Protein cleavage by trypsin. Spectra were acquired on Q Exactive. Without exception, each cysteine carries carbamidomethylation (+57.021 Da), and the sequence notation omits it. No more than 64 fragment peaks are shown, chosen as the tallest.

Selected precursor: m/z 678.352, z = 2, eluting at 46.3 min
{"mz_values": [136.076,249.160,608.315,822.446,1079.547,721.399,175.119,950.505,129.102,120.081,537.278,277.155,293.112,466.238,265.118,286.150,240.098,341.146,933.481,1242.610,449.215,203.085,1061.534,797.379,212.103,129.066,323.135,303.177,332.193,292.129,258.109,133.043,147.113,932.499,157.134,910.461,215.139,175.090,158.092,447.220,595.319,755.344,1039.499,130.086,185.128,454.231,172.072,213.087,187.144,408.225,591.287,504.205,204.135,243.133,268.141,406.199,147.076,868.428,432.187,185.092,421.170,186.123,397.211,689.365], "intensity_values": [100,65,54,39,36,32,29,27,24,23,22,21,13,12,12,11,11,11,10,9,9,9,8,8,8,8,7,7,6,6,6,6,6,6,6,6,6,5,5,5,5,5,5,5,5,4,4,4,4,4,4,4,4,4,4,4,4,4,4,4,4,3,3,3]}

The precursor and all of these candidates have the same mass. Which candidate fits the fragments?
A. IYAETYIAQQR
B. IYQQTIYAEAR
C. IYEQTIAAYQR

Answer: C, IYEQTIAAYQR.

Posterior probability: 0.99
Peaks accounted for: imm Y at 136.076 | int(IA-CO) at 157.134 | y1-NH3 at 158.092 | y1 at 175.119 | int(IA) at 185.128 | int(TI-CO) at 187.144 | int(TI) at 215.139 | int(EQ-H2O) at 240.098 | a2 at 249.160 | int(EQ) at 258.109 | int(YE-CO) at 265.118 | b2 at 277.155 | y2-NH3 at 286.150 | int(YQ) at 292.129 | int(YE) at 293.112 | y2 at 303.177 | b3 at 406.199 | int(YEQ) at 421.170 | y3-NH3 at 449.215 | y3 at 466.238 | y4 at 537.278 | y5-NH3 at 591.287 | y5 at 608.315 | y6 at 721.399 | y7 at 822.446 | y8-H2O at 932.499 | y8-NH3 at 933.481 | y8 at 950.505 | y9-H2O at 1061.534 | y9 at 1079.547 | y10 at 1242.610